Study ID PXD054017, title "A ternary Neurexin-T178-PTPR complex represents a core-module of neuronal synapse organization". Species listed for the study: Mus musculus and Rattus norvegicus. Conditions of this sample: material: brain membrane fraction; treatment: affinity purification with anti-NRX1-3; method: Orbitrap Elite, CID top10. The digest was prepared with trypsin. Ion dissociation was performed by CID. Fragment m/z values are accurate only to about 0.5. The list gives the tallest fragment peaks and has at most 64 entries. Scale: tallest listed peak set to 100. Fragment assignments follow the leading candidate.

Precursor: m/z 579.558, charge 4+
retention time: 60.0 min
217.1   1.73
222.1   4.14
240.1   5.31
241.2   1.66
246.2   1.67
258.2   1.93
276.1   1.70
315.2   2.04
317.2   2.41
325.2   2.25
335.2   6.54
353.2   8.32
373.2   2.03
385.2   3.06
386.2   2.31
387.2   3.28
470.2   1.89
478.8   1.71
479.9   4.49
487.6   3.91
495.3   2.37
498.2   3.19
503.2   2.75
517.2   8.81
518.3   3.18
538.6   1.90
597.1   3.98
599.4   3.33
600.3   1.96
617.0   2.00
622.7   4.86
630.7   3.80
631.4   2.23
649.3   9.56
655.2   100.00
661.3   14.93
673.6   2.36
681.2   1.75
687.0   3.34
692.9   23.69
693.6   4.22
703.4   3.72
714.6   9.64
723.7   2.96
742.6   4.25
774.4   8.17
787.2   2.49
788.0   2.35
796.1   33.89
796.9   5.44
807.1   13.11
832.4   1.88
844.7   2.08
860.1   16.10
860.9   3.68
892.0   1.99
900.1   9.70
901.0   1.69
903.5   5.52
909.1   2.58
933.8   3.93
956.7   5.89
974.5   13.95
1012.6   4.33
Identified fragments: y4 517.2; y5 703.4; y11++ 714.6; y12++ 796.1; y13++ 860.1; y15+++ 655.2; y16+++ 692.9; b2 240.1; b3 353.2; b12++ 742.6; b13++ 807.1; b14++ 900.1; b15++ 956.7; b2-H2O 222.1; b3-H2O 335.2; a3 325.2; a8 974.5; y4 13C 518.3
Match: [-17.0265]-QKIPFKYNRPVEEWLQEK (confident)
PTMs: cyclisation to pyroglutamate on the N-terminus; Elemental formula: C109H163N27O29; Calculated mass: 2314.2110 Da; Backbone bonds with an ion: 9 of 17; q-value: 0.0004; Neutral mass: 2314.203 Da; Order taken from the database: Q1-K2, P4-F5, N8-E12, Q16-K18